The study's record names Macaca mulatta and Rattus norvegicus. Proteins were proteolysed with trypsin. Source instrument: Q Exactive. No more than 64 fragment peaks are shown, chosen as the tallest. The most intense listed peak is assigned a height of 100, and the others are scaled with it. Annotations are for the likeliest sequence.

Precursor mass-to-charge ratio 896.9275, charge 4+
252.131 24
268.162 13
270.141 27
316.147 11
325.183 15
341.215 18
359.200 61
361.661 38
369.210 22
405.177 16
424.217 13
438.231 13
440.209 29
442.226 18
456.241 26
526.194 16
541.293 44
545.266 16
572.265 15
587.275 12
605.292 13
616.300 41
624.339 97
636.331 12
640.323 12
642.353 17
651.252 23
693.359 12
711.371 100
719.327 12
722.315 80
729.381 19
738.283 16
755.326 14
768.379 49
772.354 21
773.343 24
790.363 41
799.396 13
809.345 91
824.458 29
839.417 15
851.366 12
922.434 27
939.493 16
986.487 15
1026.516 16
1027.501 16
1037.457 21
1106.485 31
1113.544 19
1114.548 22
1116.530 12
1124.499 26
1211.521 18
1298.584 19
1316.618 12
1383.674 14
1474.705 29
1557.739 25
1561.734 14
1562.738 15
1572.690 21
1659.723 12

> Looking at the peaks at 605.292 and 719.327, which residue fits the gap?
Observed difference: 114.035. Matching residue: asparagine (N). Residue mass: 114.043.

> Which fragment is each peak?
y3 +PSR 359.200; y4 +S(+79.97) 526.194; y6 +PV 722.315; y6²⁺ 361.661; y7 +S 809.345; y7²⁺ 405.177; y8 +I 922.434; y9 +D 1037.457; y10 +S 1124.499; y11 +S 1211.521; y14 +PTY 1572.690; y15 +S 1659.723; b5 442.226; b6 +Y 605.292; b7 +N 719.327; b8 +A 790.363; b10 +PV 986.487; b11 +Q 1114.548; b13 +DS 1316.618; b15 +LQ 1557.739; y6-H3PO4 624.339; y7-H3PO4 711.371; y8-H3PO4 824.458; y9-H3PO4 939.493; y10-H3PO4 1026.516; y10-H2O 1106.485; y11-H3PO4 1113.544; y14-H3PO4 1474.705; y15-H3PO4 1561.734; b5-H2O 424.217; b6-H2O 587.275; b8-H2O 772.354; b8-NH3 773.343; b13-H2O 1298.584; int(PTA-H2O) 252.131; int(PGL) 268.162; int(PTA) 270.141; int(DSL) 316.147; int(PVQ) 325.183; int(PTAV) 369.210; int(PVQD) 440.209; int(PTAVS) 456.241; int(PGLYN) 545.266; int(PGLYNA) 616.300; int(PVQDSL) 640.323; y15-H3PO4 13C 1562.738

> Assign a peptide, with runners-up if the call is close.
SSPGLYNAPVQDSLQPTAVSPTYSSDISPVS(+79.97)PSR
Est. probability: 99%

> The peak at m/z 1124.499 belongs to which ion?
The peak at m/z 1124.499 is y10: the last 10 residues (SDISPVSPSR), charge 1+.

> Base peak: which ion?
m/z: 711.371 | Ion: y7-H3PO4 | Description: the last 7 residues (SPVSPSR), charge 1+ after loss of phosphoric acid

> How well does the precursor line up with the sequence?
The m/z calculates to 896.9253, so the error is +2.5 ppm.

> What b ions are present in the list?
b5, b6, b7, b8, b10, b11, b13 and b15.